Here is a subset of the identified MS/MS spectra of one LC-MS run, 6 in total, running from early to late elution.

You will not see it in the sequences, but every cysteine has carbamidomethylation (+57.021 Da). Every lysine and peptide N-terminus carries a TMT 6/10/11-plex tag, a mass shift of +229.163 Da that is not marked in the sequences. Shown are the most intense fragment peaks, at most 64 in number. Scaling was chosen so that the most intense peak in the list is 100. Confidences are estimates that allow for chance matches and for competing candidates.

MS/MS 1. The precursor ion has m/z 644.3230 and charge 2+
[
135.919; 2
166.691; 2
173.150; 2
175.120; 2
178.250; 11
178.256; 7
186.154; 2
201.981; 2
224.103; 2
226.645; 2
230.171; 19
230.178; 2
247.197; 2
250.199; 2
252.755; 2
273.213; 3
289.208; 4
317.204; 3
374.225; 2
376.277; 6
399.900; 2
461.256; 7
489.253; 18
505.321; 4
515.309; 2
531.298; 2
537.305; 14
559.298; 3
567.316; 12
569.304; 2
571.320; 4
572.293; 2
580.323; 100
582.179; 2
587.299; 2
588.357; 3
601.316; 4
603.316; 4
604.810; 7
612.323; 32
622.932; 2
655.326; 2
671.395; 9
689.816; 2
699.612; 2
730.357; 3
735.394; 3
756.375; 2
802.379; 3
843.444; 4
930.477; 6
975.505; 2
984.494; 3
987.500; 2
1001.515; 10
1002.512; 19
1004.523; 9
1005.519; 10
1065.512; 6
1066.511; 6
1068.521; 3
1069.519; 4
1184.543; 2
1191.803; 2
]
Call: SGDM(ox)M(ox)EK
Chance of being right: 90%
Assigned peaks: {"230.171": "intact tag", "289.208": "a1", "317.204": "b1", "374.225": "b2", "376.277": "y1", "461.256": "a3", "489.253": "b3", "505.321": "y2", "572.293": "b4-CH4SO", "588.357": "y3-CH4SO", "612.323": "parent-CH4SO^2", "735.394": "y4-CH4SO"}

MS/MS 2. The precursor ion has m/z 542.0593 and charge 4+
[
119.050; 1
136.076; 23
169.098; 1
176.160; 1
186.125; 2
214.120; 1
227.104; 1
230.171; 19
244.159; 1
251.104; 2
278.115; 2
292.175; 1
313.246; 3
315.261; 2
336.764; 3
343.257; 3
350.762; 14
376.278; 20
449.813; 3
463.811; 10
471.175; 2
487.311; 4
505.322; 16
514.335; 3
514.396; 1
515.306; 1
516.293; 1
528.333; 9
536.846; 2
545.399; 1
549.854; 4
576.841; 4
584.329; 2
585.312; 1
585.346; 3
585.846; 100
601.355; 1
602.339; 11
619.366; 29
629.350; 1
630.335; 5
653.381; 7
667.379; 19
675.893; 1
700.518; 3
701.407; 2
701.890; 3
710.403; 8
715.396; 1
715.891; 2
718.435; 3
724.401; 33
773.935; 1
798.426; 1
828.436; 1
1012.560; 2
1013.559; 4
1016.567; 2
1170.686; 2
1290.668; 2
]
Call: LKPEEDYNVNEK
Chance of being right: 99%
Assigned peaks: {"136.076": "immonium Y", "186.125": "internal NV-CO", "214.120": "internal NV", "227.104": "internal PE", "230.171": "intact tag", "244.159": "y2-H2O^2", "278.115": "internal YN", "315.261": "a1", "343.257": "b1", "350.762": "b2^2", "376.278": "y1", "463.811": "b4^2", "471.175": "internal PEED", "487.311": "y2-H2O", "505.322": "y2", "528.333": "b5^2", "576.841": "b6-H2O^2", "585.846": "b6^2", "601.355": "y3-H2O", "602.339": "y3-NH3", "619.366": "y3", "667.379": "b7^2", "700.518": "b2", "701.407": "y4-NH3", "715.396": "b8-H2O^2", "715.891": "b8-NH3^2", "718.435": "y4", "724.401": "b8^2", "773.935": "b9^2", "1170.686": "b6"}

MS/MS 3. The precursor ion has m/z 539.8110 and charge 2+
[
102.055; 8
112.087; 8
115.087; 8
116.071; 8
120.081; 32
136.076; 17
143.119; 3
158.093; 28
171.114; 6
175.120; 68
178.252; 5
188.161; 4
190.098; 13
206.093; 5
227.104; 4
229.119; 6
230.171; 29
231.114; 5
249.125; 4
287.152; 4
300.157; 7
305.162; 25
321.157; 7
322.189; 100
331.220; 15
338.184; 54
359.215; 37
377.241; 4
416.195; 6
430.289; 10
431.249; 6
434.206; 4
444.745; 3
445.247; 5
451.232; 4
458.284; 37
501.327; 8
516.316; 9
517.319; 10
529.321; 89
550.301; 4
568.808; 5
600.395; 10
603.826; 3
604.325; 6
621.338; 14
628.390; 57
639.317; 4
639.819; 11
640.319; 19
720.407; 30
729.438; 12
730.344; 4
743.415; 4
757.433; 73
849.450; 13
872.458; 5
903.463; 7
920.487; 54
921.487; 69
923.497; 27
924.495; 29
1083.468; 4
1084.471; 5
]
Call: EVAVEFR
Chance of being right: 99%
Assigned peaks: {"102.055": "immonium E", "112.087": "immonium R-NH3", "120.081": "immonium F", "143.119": "internal VA-CO", "158.093": "y1-NH3", "171.114": "internal VA", "175.120": "y1", "229.119": "internal VE", "230.171": "intact tag", "300.157": "internal AVE", "305.162": "y2-NH3", "322.189": "y2", "331.220": "a1", "359.215": "b1", "430.289": "a2", "434.206": "y3-NH3", "451.232": "y3", "458.284": "b2", "501.327": "a3", "529.321": "b3", "550.301": "y4", "600.395": "a4", "621.338": "y5", "628.390": "b4", "720.407": "y6", "729.438": "a5", "757.433": "b5"}

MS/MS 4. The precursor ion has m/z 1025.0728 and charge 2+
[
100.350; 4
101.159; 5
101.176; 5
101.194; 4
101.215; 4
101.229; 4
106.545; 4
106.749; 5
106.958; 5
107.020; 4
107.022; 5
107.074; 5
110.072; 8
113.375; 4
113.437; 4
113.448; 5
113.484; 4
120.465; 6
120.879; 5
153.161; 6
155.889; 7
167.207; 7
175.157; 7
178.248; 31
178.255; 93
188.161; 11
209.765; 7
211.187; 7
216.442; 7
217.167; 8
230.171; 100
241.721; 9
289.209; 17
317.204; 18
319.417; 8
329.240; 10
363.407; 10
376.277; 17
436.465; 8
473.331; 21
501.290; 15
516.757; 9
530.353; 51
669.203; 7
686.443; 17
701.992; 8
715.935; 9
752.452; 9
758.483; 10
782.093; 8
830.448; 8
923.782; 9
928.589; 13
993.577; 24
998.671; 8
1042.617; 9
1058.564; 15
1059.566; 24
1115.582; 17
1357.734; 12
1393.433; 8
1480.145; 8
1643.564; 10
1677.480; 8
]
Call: SM(ox)TLSELDGIAGVGPK
Chance of being right: 90%
Assigned peaks: {"230.171": "intact tag", "289.209": "a1", "317.204": "b1", "376.277": "y1", "473.331": "y2", "501.290": "b3-CH4SO", "530.353": "y3", "686.443": "y5", "830.448": "b6-CH4SO", "1042.617": "y9", "1058.564": "b8-CH4SO", "1115.582": "b9-CH4SO"}

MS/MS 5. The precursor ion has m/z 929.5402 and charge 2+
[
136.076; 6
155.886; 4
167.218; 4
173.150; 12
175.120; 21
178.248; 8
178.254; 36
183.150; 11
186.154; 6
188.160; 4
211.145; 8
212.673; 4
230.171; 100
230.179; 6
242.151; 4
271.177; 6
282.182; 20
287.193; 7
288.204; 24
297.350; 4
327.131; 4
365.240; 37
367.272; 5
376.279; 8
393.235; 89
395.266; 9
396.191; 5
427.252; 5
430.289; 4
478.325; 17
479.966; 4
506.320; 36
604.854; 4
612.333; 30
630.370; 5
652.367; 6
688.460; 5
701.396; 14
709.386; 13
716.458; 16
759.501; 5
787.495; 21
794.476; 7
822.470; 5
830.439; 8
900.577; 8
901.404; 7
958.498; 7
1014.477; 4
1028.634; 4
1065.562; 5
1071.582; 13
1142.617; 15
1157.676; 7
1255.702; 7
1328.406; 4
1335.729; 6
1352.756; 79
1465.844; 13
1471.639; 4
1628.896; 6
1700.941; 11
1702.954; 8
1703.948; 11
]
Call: YLPLALQEQGVEIR
Chance of being right: 99%
Assigned peaks: {"136.076": "immonium Y", "175.120": "y1", "183.150": "internal LP-CO", "211.145": "internal LP", "230.171": "intact tag", "242.151": "internal LQ", "271.177": "y2-NH3", "282.182": "internal PLA", "288.204": "y2", "365.240": "a1", "393.235": "b1", "395.266": "internal LPLA", "478.325": "a2", "506.320": "b2", "652.367": "internal PLALQE", "688.460": "a4", "701.396": "y6", "716.458": "b4", "759.501": "a5", "787.495": "b5", "830.439": "y7", "900.577": "b6", "958.498": "y8", "1028.634": "b7", "1071.582": "y9", "1142.617": "y10", "1157.676": "b8", "1255.702": "y11", "1335.729": "y12-NH3", "1352.756": "y12", "1465.844": "y13"}

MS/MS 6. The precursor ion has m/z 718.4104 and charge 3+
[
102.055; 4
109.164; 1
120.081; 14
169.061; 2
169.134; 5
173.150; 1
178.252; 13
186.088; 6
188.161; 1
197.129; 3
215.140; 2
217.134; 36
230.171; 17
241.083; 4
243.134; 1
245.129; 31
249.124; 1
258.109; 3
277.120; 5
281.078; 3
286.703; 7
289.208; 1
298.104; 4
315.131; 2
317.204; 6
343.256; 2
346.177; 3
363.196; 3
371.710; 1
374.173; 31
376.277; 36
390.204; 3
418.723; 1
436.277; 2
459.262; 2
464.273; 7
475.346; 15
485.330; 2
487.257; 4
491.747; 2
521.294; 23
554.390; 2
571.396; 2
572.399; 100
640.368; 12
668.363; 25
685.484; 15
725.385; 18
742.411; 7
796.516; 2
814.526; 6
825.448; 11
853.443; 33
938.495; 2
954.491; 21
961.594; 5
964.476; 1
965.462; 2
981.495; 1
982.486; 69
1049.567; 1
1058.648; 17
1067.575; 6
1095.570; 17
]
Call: SFGFGQEIPFELPVK
Chance of being right: 99%
Assigned peaks: {"102.055": "immonium E", "120.081": "immonium F", "169.134": "internal PV-CO", "186.088": "internal GQ", "197.129": "internal PV", "215.140": "internal EI-CO", "217.134": "internal PF-CO", "230.171": "intact tag", "243.134": "internal EI", "245.129": "internal PF", "249.124": "internal FE-CO", "258.109": "internal QE", "277.120": "internal FE", "286.703": "y3^2", "289.208": "a1", "315.131": "internal GQE", "317.204": "b1", "374.173": "internal PFE", "376.277": "y1", "390.204": "internal FEL", "436.277": "a2", "464.273": "b2", "475.346": "y2", "487.257": "internal EIPF", "521.294": "b3", "554.390": "y3-H2O", "572.399": "y3", "640.368": "a4", "668.363": "b4", "685.484": "y4", "725.385": "b5", "796.516": "y5-H2O", "814.526": "y5", "825.448": "a6", "853.443": "b6", "954.491": "a7", "961.594": "y6", "964.476": "b7-H2O", "965.462": "b7-NH3", "982.486": "b7", "1058.648": "y7", "1067.575": "a8", "1095.570": "b8"}

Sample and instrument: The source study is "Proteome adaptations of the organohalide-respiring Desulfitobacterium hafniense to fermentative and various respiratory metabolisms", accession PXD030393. In terms of species, the sample is from Desulfitobacterium hafniense DCB-2. Experimental condition: strain: DCB-2; material: cells; extract: OFF-Gel peptide fraction; fraction: 02. Peptides were produced with trypsin as the protease. Instrument = Orbitrap Fusion Lumos; fragmentation = HCD.